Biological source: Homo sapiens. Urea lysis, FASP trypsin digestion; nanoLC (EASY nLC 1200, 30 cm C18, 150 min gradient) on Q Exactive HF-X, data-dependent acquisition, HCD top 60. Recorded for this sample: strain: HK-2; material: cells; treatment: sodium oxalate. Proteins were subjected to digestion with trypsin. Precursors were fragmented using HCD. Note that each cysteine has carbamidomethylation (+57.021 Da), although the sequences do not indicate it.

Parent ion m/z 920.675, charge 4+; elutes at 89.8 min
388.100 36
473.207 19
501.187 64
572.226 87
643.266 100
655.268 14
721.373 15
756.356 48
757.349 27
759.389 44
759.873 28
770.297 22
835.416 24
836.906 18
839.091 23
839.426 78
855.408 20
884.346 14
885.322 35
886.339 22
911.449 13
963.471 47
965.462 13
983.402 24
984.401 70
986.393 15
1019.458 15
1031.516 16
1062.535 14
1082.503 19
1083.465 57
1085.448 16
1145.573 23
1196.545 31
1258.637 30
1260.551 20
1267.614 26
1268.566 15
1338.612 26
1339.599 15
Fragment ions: 501.187 = b8-NH3(2+) | 721.373 = y6 | 759.389 = y13(2+) | 835.416 = y7 | 886.339 = b7-H2O | 963.471 = y8 | 965.462 = y16-H2O(2+) | 1062.535 = y9 | 1260.551 = b10
Proposed sequence: GGYYYYHNLETQEGGWDEPPNFVQNSMQLSR
Posterior probability: 60%